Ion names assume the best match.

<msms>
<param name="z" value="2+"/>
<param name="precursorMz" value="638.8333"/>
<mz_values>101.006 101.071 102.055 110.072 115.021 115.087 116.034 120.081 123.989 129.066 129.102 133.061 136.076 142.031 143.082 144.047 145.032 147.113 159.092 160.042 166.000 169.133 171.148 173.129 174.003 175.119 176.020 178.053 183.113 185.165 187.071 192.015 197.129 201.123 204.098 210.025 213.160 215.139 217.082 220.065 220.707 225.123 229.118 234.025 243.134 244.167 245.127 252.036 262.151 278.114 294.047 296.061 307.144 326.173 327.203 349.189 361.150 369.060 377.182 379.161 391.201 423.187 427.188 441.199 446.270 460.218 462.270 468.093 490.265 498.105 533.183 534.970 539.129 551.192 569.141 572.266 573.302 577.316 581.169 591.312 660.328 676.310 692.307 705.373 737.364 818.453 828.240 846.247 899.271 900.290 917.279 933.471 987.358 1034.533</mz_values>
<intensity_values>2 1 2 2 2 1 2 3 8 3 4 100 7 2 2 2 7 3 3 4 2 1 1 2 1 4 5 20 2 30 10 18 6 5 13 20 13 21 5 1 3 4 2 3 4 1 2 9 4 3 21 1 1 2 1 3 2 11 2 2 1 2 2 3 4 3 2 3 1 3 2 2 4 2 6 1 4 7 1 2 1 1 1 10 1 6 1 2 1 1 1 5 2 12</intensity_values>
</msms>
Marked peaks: 175.119 y1, 262.151 y2, 446.270 y4, 577.316 y5, 705.373 y6, 818.453 y7, 933.471 y8, 1034.533 y9, 243.134 b2, 245.127 y2-NH3, 225.123 b2-H2O, 326.173 b3-H2O, 441.199 b4-H2O, 102.055 a1, 215.139 a2, 101.071 Q immonium
Hits: {"EITDLQMAISR": "99%"}
Theoretical neutral mass: 1275.6493 Da
Explained intensity: 17%
Bonds covered: 8 of 10
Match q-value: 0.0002

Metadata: Digestion: trypsin. Acquired on Orbitrap Fusion. Note that fragments of known charge are reported as if singly charged.